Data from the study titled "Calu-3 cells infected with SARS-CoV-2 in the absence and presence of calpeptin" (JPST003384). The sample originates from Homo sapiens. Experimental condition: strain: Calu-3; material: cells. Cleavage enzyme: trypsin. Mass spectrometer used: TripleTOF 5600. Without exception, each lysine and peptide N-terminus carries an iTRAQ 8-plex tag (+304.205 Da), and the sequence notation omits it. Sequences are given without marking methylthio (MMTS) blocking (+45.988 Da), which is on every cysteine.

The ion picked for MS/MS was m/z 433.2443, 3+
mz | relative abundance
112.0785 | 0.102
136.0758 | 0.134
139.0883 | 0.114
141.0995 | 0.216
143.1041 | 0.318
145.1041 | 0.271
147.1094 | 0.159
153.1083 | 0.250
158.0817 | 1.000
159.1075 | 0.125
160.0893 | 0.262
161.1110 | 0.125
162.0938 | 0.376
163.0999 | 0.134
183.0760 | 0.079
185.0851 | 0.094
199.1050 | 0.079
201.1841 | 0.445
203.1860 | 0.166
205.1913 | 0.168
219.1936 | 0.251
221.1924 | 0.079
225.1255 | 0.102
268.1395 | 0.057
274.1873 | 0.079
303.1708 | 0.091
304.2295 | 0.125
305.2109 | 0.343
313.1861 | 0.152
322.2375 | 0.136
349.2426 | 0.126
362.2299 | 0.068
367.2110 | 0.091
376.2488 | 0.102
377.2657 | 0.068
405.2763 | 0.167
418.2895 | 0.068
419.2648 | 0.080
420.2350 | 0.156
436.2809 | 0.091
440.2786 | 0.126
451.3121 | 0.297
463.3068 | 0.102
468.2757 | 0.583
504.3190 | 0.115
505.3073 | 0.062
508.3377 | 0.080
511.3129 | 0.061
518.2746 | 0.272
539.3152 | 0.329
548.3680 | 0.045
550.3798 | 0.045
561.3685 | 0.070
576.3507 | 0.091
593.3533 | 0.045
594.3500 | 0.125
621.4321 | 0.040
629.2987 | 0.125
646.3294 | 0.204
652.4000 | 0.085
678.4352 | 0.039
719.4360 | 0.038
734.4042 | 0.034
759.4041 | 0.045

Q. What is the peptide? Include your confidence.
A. YALQSQQR
Chance of being right: 0.95

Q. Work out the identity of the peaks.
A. 136.08 is imm(Y) | 440.28 is a1 | 468.28 is b1 | 511.31 is a2 | 518.27 is y4 | 539.32 is b2 | 629.30 is y5-NH3 | 646.33 is y5 | 652.40 is b3 | 759.40 is y6

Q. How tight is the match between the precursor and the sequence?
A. Expected m/z 433.2437; deviation +1.4 ppm.

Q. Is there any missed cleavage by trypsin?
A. Count: 0.